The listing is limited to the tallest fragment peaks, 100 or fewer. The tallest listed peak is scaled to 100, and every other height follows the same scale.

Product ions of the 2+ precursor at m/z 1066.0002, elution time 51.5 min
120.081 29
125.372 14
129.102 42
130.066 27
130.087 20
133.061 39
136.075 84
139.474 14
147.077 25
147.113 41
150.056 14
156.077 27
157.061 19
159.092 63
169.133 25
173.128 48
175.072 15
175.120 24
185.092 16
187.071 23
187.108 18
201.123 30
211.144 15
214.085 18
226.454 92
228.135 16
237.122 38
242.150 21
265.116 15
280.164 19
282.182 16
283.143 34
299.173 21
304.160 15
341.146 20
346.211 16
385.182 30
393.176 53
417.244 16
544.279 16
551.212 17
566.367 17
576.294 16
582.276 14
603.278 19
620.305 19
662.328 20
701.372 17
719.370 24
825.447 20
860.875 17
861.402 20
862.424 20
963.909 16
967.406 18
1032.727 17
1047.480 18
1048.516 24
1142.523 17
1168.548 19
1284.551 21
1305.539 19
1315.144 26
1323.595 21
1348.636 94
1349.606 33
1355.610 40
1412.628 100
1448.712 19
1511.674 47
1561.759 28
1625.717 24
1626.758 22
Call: TYQLNVGGNM[+15.9949]DFLNMLER (0.98)
Formula: C91H143N25O30S2
Calculated mass: 2129.9874 Da
Mass error: -0.7 ppm
Explained intensity: 35%
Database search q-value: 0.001
Observed mass: 2129.986 Da
Order not shown by the fragments: T1-Y2, G8-L13, N14-M15
Assignments:
120.081: Imm-F
136.075: Imm-Y
175.120: y1
237.122: a2
265.116: b2
304.160: y2
393.176: b3
417.244: y3
603.278: b5-NH3
620.305: b5
662.328: y5
701.372: b6-H2O
719.370: b6
861.402: y15-NH3++
1348.636: y12-CH4SO
1355.610: y11
1412.628: y12
1511.674: y13
1625.717: y14

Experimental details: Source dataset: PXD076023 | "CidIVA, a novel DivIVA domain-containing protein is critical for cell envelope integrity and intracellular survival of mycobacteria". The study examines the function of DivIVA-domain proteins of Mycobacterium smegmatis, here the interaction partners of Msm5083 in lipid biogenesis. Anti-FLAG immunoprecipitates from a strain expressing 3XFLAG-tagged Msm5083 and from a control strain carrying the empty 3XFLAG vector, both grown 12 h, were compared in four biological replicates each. Experimental condition: organism: Mycobacterium smegmatis; material: cell lysate immunoprecipitate; treatment: anti-FLAG pull-down; time: 12 h growth. Enzymatic digestion was performed using trypsin. Measured on orbitrap (HCD).